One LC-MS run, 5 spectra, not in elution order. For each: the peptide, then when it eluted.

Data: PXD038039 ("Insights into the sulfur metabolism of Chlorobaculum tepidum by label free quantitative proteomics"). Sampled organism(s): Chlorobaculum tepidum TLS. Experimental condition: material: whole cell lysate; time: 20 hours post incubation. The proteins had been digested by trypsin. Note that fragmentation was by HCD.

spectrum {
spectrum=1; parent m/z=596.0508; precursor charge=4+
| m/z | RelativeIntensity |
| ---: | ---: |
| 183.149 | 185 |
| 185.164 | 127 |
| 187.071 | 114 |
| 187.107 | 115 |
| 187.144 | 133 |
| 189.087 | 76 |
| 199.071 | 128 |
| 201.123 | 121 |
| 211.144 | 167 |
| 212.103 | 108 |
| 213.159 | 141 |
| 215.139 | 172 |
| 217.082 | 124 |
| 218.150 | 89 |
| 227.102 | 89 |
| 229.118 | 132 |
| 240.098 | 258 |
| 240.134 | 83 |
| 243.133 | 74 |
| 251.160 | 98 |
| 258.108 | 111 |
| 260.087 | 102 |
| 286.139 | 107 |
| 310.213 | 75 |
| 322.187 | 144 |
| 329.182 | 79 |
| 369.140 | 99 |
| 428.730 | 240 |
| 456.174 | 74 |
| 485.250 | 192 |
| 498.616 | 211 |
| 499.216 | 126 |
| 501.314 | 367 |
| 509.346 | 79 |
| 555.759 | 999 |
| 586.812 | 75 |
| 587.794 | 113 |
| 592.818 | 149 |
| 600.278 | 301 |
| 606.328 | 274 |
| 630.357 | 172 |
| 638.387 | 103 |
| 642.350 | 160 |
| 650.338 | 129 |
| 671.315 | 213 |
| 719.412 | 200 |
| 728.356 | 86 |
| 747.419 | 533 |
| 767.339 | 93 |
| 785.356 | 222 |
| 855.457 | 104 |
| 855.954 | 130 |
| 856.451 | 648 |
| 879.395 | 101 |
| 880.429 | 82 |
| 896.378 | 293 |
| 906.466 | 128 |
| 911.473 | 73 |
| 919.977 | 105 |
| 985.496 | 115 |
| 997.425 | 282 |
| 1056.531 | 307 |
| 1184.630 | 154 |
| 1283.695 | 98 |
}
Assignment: ADVEQESEPIVKAEPEEPTRK
P(correct): 0.99
Matched peaks:
m/z 187.071: b2
m/z 251.160: y4 2+
m/z 286.139: b3
m/z 310.213: int(PIV)
m/z 329.182: int(KAE)
m/z 428.730: y7 2+
m/z 498.616: y13 3+
m/z 501.314: y4
m/z 509.346: int(PIVKA)
m/z 592.818: y10 2+
m/z 630.357: y5
m/z 638.387: int(PIVKAE)
m/z 642.350: y11 2+
m/z 747.419: y13 2+
m/z 855.457: y15 2+
m/z 855.954: y15 2+ M+1
m/z 856.451: y7
m/z 911.473: y16-NH3 2+
m/z 919.977: y16 2+
m/z 985.496: y8
m/z 1056.531: y9
m/z 1184.630: y10
m/z 1283.695: y11
Probably mixed in: SGDM[Oxidation]NADYFR (2+, m/z 596.24): b3 260.087, y2 322.187, y3 485.250, y4 600.278, y5 671.315, y6 785.356
RT: 69.8 min

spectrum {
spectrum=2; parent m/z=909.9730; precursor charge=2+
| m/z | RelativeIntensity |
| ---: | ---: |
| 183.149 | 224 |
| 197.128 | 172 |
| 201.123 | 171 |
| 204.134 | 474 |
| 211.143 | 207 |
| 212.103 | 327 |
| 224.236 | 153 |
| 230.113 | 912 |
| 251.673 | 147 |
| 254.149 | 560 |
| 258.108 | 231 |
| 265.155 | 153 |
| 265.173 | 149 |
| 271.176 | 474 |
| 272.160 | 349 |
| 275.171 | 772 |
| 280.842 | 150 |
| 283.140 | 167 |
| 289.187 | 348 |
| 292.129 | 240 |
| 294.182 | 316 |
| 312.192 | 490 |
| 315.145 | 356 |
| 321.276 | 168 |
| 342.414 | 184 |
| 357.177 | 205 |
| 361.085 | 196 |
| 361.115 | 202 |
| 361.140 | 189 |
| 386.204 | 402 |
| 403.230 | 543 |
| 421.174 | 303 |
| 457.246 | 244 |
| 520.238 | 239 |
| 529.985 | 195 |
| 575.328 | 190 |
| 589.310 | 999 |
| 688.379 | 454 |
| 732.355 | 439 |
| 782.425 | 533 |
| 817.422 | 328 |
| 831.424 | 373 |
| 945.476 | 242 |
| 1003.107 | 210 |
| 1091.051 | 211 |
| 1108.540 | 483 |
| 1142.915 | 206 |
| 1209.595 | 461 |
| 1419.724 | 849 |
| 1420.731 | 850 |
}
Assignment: VATQPLTYQEVWQAGK
P(correct): 0.99
Matched peaks:
m/z 204.134: y2
m/z 254.149: b3-H2O
m/z 272.160: b3
m/z 275.171: y3
m/z 294.182: int(PLT-H2O)
m/z 312.192: int(PLT)
m/z 357.177: int(QEV)
m/z 386.204: y4-NH3
m/z 403.230: y4
m/z 421.174: int(YQE)
m/z 520.238: int(YQEV)
m/z 589.310: y5
m/z 688.379: y6
m/z 732.355: int(PLTYQE)
m/z 817.422: y7
m/z 945.476: y8
m/z 1108.540: y9
m/z 1209.595: y10
m/z 1419.724: y12
m/z 1420.731: y12 M+1
RT: 114.2 min

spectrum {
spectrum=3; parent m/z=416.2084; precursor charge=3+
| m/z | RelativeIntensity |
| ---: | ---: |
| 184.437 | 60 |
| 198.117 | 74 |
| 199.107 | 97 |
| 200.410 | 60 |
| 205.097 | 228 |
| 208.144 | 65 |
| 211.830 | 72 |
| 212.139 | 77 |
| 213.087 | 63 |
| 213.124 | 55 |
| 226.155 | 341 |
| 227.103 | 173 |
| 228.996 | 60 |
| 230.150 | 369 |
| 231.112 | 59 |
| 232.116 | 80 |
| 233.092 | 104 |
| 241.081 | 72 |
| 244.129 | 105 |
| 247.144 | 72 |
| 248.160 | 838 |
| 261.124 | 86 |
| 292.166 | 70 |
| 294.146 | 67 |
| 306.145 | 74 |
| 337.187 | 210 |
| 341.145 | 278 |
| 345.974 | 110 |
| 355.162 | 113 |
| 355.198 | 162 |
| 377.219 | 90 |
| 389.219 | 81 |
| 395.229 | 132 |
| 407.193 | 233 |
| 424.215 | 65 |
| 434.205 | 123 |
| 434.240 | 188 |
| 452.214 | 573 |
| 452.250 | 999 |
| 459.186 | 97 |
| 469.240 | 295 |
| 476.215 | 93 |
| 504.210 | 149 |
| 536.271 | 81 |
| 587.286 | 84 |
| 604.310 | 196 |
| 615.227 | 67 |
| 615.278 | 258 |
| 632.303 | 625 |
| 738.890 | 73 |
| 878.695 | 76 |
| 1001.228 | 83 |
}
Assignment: KPENYYGFTK
P(correct): 0.99
Matched peaks:
m/z 198.117: y3 2+
m/z 199.107: int(PE-CO)
m/z 205.097: int(GF)
m/z 208.144: b2-H2O
m/z 226.155: b2
m/z 227.103: int(PE)
m/z 230.150: y2-H2O
m/z 248.160: y2
m/z 306.145: int(GFT)
m/z 337.187: b3-H2O
m/z 341.145: int(PEN)
m/z 355.198: b3
m/z 377.219: y3-H2O
m/z 395.229: y3
m/z 434.240: y4-H2O
m/z 452.214: b4-NH3
m/z 452.250: y4
m/z 469.240: b4
m/z 504.210: int(PENY)
m/z 604.310: a5
m/z 615.278: b5-NH3
m/z 632.303: b5
RT: 62.7 min

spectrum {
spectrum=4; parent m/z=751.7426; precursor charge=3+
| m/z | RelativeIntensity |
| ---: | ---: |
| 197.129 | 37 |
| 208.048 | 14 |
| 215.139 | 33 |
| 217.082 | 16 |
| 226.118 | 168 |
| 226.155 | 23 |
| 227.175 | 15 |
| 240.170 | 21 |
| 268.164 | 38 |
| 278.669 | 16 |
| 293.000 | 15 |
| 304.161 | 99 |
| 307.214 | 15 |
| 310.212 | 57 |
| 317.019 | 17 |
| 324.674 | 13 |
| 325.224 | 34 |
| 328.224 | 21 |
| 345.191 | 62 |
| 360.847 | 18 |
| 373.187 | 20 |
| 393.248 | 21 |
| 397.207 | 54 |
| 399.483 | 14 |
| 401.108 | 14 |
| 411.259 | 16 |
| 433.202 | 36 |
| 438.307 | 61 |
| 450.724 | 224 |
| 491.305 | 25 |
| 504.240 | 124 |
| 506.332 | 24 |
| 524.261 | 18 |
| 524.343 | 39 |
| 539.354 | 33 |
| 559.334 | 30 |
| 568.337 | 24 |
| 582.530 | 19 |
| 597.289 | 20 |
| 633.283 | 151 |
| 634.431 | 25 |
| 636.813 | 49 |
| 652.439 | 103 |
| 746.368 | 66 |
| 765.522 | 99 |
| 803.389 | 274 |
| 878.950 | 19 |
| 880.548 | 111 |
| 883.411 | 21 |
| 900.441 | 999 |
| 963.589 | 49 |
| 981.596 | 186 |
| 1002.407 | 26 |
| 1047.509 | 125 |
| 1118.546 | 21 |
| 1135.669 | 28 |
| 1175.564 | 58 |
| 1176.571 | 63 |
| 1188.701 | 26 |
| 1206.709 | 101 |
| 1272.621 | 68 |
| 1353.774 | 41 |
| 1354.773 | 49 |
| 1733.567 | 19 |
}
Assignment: KPVITLIDTPGAFPGIEAEER
P(correct): 0.99
Matched peaks:
m/z 197.129: int(PV)
m/z 215.139: int(IT)
m/z 217.082: int(DT)
m/z 226.118: int(PGA)
m/z 226.155: b2
m/z 227.175: int(LI)
m/z 268.164: int(PGI)
m/z 304.161: y2
m/z 307.214: b3-H2O
m/z 310.212: int(PVI)
m/z 325.224: b3
m/z 328.224: int(ITL)
m/z 373.187: int(PGAF)
m/z 397.207: int(PGIE)
m/z 411.259: int(PVIT)
m/z 433.202: y3
m/z 438.307: b4
m/z 450.724: y8 2+
m/z 491.305: b9 2+
m/z 504.240: y4
m/z 524.261: y9 2+
m/z 524.343: int(PVITL)
m/z 539.354: b5
m/z 559.334: b11-H2O 2+
m/z 568.337: b11 2+
m/z 597.289: int(PGIEAE)
m/z 633.283: y5
m/z 634.431: b6-H2O
m/z 636.813: y12 2+
m/z 652.439: b6
m/z 746.368: y6
m/z 765.522: b7
m/z 803.389: y7
m/z 880.548: b8
m/z 883.411: y8-NH3
m/z 900.441: y8
m/z 963.589: b9-H2O
m/z 981.596: b9
m/z 1047.509: y9
m/z 1118.546: y10
m/z 1135.669: b11
m/z 1175.564: y11
m/z 1176.571: y11 M+1
m/z 1188.701: b12-H2O
m/z 1206.709: b12
m/z 1272.621: y12
m/z 1353.774: b13
m/z 1354.773: b13 M+1
RT: 152.7 min

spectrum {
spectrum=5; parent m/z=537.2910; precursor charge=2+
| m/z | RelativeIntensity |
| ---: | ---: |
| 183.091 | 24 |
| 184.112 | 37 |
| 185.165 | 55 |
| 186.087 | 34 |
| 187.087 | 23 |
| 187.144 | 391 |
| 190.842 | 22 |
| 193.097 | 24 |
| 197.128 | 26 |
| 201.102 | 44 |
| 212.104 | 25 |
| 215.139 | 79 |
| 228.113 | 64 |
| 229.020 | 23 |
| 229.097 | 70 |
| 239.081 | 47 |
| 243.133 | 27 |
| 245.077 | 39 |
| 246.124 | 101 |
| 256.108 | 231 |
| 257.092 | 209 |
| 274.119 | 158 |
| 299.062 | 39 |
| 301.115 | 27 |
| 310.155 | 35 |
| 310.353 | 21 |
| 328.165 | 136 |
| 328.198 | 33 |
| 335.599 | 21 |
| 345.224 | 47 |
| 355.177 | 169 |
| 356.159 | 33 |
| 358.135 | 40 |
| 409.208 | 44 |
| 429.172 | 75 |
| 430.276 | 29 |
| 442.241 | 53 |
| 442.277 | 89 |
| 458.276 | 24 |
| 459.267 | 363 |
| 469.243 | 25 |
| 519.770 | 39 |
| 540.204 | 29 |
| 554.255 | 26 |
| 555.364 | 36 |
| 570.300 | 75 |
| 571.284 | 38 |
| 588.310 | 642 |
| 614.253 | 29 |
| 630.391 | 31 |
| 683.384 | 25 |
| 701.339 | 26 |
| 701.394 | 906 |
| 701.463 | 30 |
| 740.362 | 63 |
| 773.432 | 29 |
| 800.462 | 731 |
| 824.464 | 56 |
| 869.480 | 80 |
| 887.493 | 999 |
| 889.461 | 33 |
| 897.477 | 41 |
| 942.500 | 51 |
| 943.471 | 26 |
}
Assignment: WSVIENGLR
P(correct): 0.99
Matched peaks:
m/z 215.139: int(IE-CO)
m/z 243.133: int(IE)
m/z 246.124: a2
m/z 256.108: b2-H2O
m/z 274.119: b2
m/z 301.115: int(ENG)
m/z 328.198: y3-NH3
m/z 345.224: y3
m/z 355.177: b3-H2O
m/z 442.241: y4-NH3
m/z 459.267: y4
m/z 570.300: y5-H2O
m/z 571.284: y5-NH3
m/z 588.310: y5
m/z 683.384: y6-H2O
m/z 701.394: y6
m/z 800.462: y7
m/z 869.480: y8-H2O
m/z 887.493: y8
RT: 106.6 min